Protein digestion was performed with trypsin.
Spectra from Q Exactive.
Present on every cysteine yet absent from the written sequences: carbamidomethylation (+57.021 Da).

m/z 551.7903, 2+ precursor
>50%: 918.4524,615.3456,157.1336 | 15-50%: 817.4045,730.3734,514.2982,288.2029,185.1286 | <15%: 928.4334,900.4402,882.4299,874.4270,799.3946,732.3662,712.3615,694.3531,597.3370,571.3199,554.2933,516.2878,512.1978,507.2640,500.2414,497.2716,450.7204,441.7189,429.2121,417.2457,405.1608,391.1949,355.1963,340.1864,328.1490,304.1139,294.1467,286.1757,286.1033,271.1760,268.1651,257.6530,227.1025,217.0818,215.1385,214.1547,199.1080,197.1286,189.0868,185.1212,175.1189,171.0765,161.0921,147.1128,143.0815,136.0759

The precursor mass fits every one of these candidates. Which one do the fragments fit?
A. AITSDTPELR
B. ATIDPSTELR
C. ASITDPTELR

Answer A: AITSDTPELR. b and y ions with a match: 10 for A, 5 for B and 5 for C.

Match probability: 99%
Matched peaks: 175.1189 [y1], 288.2029 [y2], 417.2457 [y3], 514.2982 [y4], 615.3456 [y5], 730.3734 [y6], 817.4045 [y7], 918.4524 [y8], 185.1286 [b2], 286.1757 [b3], 271.1760 [y2-NH3], 497.2716 [y4-NH3], 597.3370 [y5-H2O], 712.3615 [y6-H2O], 799.3946 [y7-H2O], 900.4402 [y8-H2O], 450.7204 [y8-H2O++], 507.2640 [y9-H2O++], 268.1651 [b3-H2O], 355.1963 [b4-H2O], 157.1336 [a2], 161.0921 [int. TS-CO], 171.0765 [int. TS-H2O], 189.0868 [int. TS], 197.1286 [int. IT-H2O], 199.1080 [int. TP], 215.1385 [int. IT], 217.0818 [int. DT], 227.1025 [int. PE], 286.1033 [int. TSD-H2O], 304.1139 [int. TSD], 328.1490 [int. TPE], 340.1864 [int. PEL], 405.1608 [int. TSDT]